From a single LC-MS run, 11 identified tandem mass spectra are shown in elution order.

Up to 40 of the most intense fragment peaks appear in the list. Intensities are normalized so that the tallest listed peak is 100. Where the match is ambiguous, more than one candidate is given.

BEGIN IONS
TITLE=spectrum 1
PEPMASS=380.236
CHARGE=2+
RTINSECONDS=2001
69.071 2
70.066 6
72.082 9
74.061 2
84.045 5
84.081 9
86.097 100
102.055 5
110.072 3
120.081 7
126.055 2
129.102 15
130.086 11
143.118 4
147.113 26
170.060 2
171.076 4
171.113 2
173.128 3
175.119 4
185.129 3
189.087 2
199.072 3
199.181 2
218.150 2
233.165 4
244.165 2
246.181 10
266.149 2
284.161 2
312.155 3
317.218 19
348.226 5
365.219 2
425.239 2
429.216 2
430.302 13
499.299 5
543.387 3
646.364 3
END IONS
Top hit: ESILAVK
Chance of being right: 99%
Also possible: none
Annotated peaks: {"72.082": "imm(V)", "84.045": "imm(E-H2O)", "84.081": "imm(K-NH3)", "86.097": "imm(L/I)", "102.055": "a1", "129.102": "y1-H2O", "130.086": "y1-NH3", "143.118": "internal AV-CO", "147.113": "y1", "171.113": "internal AV", "185.129": "internal LA", "189.087": "a2", "199.072": "b2-H2O", "246.181": "y2", "312.155": "b3-H2O", "317.218": "y3", "425.239": "b4-H2O", "430.302": "y4", "543.387": "y5"}

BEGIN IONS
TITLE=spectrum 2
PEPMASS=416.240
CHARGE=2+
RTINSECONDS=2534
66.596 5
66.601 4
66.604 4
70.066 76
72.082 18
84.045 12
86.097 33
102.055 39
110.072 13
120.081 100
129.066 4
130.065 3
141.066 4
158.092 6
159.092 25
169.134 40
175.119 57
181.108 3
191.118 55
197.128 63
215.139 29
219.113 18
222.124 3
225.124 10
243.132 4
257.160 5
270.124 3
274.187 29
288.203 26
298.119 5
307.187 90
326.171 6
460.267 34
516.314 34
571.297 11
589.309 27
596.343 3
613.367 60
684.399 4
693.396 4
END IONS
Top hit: FAPVELR
Chance of being right: 99%
Also possible: none
Annotated peaks: {"70.066": "imm(P)", "72.082": "imm(V)", "84.045": "imm(E-H2O)", "86.097": "imm(L/I)", "102.055": "imm(E)", "120.081": "imm(F)", "158.092": "y1-NH3", "169.134": "internal PV-CO", "175.119": "y1", "191.118": "a2", "197.128": "internal PV", "215.139": "internal EL-CO", "219.113": "b2", "225.124": "internal EL-H2O", "243.132": "internal EL", "288.203": "y2", "307.187": "y5 2+", "326.171": "internal PVE", "516.314": "y4", "596.343": "y5-NH3", "613.367": "y5", "684.399": "y6"}

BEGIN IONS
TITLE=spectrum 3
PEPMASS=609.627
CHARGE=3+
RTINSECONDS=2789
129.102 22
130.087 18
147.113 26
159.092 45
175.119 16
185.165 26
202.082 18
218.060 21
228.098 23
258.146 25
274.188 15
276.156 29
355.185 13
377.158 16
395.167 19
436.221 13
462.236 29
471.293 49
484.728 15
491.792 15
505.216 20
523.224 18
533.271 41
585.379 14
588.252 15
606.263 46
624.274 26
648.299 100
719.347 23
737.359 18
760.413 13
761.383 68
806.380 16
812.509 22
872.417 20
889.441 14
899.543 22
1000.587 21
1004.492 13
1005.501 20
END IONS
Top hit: EQHQTLSNQLDAWEK
Chance of being right: 99%
Also possible: none
Annotated peaks: {"129.102": "y1-H2O", "130.087": "y1-NH3", "147.113": "y1", "159.092": "imm(W)", "202.082": "internal SN", "258.146": "y2-H2O", "276.156": "y2", "377.158": "b3-H2O", "395.167": "b3", "436.221": "y7-H2O 2+", "462.236": "y3", "505.216": "b4-H2O", "523.224": "b4", "533.271": "y4", "606.263": "b5-H2O", "624.274": "b5", "648.299": "y5", "719.347": "b6-H2O", "737.359": "b6", "761.383": "y6", "806.380": "b7-H2O", "872.417": "y7-NH3", "889.441": "y7"}

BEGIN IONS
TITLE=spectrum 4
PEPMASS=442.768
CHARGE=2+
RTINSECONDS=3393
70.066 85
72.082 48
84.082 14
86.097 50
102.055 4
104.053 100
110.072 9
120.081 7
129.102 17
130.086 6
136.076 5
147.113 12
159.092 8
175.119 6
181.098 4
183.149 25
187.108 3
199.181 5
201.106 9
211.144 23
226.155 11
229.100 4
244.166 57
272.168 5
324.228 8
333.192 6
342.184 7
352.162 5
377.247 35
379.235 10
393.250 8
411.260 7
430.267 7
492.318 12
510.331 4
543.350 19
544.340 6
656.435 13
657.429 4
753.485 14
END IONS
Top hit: MPLLSVPK
Chance of being right: 99%
Also possible: none
Annotated peaks: {"70.066": "imm(P)", "72.082": "imm(V)", "84.082": "imm(K-NH3)", "86.097": "imm(L/I)", "104.053": "imm(M)", "129.102": "y1-H2O", "130.086": "y1-NH3", "147.113": "y1", "183.149": "internal PL-CO", "187.108": "internal SV", "201.106": "a2", "211.144": "internal PL", "226.155": "y2-H2O", "229.100": "b2", "244.166": "y2", "324.228": "internal PLL", "342.184": "b3", "377.247": "y7 2+", "411.260": "internal PLLS", "430.267": "y4", "510.331": "internal PLLSV", "543.350": "y5", "656.435": "y6", "753.485": "y7"}

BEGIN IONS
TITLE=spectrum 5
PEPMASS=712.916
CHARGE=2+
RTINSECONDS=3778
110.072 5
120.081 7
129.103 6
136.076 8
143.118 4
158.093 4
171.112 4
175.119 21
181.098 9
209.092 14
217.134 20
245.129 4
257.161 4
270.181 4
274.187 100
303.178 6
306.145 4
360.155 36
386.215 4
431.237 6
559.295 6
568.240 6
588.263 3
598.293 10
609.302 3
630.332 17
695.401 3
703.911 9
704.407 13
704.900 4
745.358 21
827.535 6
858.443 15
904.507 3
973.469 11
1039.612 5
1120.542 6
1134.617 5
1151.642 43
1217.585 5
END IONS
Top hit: QTRPDLVLLDVR
Chance of being right: 90%
Also possible: none
Annotated peaks: {"158.093": "y1-NH3", "175.119": "y1", "257.161": "y2-NH3", "274.187": "y2", "386.215": "b3", "598.293": "b5", "703.911": "p-H2O 2+", "704.407": "p-NH3 2+", "827.535": "y7", "1039.612": "y9", "1134.617": "b10-NH3", "1151.642": "b10"}

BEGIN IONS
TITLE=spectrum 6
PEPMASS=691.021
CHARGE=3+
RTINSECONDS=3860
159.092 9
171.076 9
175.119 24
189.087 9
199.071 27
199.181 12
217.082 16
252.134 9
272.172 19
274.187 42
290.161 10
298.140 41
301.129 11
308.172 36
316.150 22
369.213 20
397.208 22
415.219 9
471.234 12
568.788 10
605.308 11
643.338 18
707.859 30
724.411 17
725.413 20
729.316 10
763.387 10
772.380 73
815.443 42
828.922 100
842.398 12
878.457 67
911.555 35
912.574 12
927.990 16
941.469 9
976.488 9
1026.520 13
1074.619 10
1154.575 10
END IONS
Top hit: ESVVIEEAQRDPLMAEVR
Chance of being right: 99%
Also possible: none
Annotated peaks: {"175.119": "y1", "189.087": "a2", "199.071": "b2-H2O", "217.082": "b2", "274.187": "y2", "298.140": "b3-H2O", "316.150": "b3", "397.208": "b4-H2O", "415.219": "b4", "471.234": "internal AQRD", "605.308": "y5", "643.338": "y11 2+", "707.859": "y12 2+", "772.380": "y13 2+", "815.443": "y7", "828.922": "y14 2+", "878.457": "y15 2+", "927.990": "y16 2+"}

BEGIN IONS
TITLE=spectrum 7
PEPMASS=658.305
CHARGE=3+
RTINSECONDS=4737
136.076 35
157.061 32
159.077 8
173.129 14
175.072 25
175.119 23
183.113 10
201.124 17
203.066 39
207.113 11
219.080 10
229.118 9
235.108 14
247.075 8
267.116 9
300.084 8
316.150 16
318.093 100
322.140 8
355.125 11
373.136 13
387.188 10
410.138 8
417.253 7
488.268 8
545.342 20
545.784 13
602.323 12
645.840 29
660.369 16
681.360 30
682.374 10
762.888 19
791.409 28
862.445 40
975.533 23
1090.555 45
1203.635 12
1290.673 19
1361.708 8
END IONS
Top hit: SDDMYASIDLAMDKIER
Chance of being right: 99%
Also possible: none
Annotated peaks: {"136.076": "imm(Y)", "159.077": "internal AS", "173.129": "internal SI-CO", "175.072": "a2", "175.119": "y1", "183.113": "internal SI-H2O", "201.124": "internal SI", "203.066": "b2", "207.113": "internal YA-CO", "219.080": "internal DM-CO", "229.118": "internal ID", "235.108": "internal YA", "247.075": "internal DM", "300.084": "b3-H2O", "316.150": "internal SID", "318.093": "b3", "322.140": "internal YAS", "387.188": "internal ASID", "410.138": "internal DMY", "488.268": "y8 2+", "545.342": "y4", "545.784": "y9 2+", "602.323": "y10 2+", "645.840": "y11 2+", "660.369": "y5", "681.360": "y12 2+", "762.888": "y13 2+", "791.409": "y6", "862.445": "y7", "975.533": "y8", "1090.555": "y9", "1203.635": "y10", "1290.673": "y11", "1361.708": "y12"}

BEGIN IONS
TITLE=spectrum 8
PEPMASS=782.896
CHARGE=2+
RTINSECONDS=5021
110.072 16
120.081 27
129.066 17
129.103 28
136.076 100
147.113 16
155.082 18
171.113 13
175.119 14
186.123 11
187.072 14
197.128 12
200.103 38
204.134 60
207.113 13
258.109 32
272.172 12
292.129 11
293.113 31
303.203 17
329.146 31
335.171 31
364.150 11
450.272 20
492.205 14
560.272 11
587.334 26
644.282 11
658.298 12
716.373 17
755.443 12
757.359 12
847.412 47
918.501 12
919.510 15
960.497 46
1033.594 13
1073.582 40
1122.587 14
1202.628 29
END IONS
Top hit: AGAYELLMEHFVGK
Chance of being right: 99%
Also possible: none
Annotated peaks: {"110.072": "imm(H)", "120.081": "imm(F)", "129.066": "b2", "129.103": "y1-H2O", "136.076": "imm(Y)", "147.113": "y1", "186.123": "y2-H2O", "200.103": "b3", "204.134": "y2", "292.129": "internal GAY", "293.113": "internal YE", "303.203": "y3", "364.150": "internal AYE", "450.272": "y4", "492.205": "b5", "587.334": "y5", "716.373": "y6", "847.412": "y7", "960.497": "y8", "1073.582": "y9", "1202.628": "y10"}

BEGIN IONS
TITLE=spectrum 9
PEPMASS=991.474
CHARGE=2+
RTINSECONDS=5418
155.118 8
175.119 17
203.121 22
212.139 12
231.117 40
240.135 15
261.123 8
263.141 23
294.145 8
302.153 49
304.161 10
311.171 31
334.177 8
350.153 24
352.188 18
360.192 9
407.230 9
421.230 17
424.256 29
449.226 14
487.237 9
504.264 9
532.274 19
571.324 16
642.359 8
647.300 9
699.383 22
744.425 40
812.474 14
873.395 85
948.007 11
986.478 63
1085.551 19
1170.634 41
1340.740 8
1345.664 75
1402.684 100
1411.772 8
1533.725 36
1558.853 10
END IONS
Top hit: VMAFMGPYVLPEDVEER
Chance of being right: 99%
Also possible: none
Annotated peaks: {"175.119": "y1", "203.121": "a2", "231.117": "b2", "261.123": "internal PY", "263.141": "internal YV", "302.153": "b3", "304.161": "y2", "350.153": "internal MAF", "360.192": "internal PYV", "421.230": "a4", "449.226": "b4", "532.274": "y4", "647.300": "y5", "873.395": "y7", "986.478": "y8", "1085.551": "y9", "1345.664": "y11", "1402.684": "y12", "1533.725": "y13"}

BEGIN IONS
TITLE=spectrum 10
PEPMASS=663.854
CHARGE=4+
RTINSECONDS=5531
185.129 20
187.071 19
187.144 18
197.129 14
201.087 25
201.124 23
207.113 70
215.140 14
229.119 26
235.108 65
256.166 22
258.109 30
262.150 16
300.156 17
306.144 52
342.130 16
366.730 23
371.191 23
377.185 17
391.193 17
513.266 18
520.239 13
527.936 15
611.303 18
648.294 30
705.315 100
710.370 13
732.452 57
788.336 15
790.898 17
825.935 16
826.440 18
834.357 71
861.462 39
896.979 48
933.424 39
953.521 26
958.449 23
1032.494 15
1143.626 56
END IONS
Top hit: AYAALDAALAALQEHPNAEPPLHIR
Chance of being right: 90%
Also possible: none
Annotated peaks: {"185.129": "internal AL", "187.071": "internal DA", "201.124": "internal LD-CO", "207.113": "a2", "229.119": "internal LD", "235.108": "b2", "256.166": "internal AAL", "258.109": "internal QE", "300.156": "internal ALD", "306.144": "b3", "366.730": "y6 2+", "371.191": "internal LQE", "377.185": "b4", "513.266": "y13 3+", "732.452": "y6", "825.935": "y14 2+", "826.440": "y14 2+ isotope", "861.462": "y15 2+", "896.979": "y16 2+", "953.521": "y17 2+", "1143.626": "y10"}
Likely co-fragmented peptide: EAFPEDVVAVVEGGAEESR, 3+, precursor 663.99. Ions: b2 201.087, y2 262.150, y3 391.193, y4 520.239, y6 648.294, y7 705.315, y8 834.357, y9 933.424, b9 958.449, y10 1032.494

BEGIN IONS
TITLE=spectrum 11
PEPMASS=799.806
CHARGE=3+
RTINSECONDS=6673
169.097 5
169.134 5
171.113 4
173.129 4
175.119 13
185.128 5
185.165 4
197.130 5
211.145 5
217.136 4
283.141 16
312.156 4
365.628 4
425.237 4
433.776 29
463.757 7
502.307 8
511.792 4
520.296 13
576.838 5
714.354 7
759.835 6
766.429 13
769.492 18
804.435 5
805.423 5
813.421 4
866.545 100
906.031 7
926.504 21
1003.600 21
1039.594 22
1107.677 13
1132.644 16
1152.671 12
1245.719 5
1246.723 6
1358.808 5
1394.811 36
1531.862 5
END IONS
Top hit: RQGLSGDVLLLLEHPPILTLGR
Chance of being right: 90%
Also possible: none
Annotated peaks: {"171.113": "internal GL", "175.119": "y1", "211.145": "internal PI", "433.776": "y8 2+", "463.757": "b9 2+", "502.307": "y9 2+", "511.792": "b10-NH3 2+", "520.296": "b10 2+", "576.838": "b11 2+", "714.354": "b7", "766.429": "b14 2+", "769.492": "y7", "813.421": "b8", "866.545": "y8", "926.504": "b9", "1003.600": "y9", "1039.594": "b10", "1132.644": "y10", "1152.671": "b11", "1245.719": "y11", "1246.723": "y11 isotope", "1358.808": "y12", "1394.811": "b13", "1531.862": "b14"}

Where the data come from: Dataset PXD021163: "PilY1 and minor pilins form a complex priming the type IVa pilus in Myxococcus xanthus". Sample species: Myxococcus xanthus DK 1622. Conditions of this sample: strain: DK1622 derivative. Digestion enzyme: trypsin. For these measurements the instrument was Q Exactive.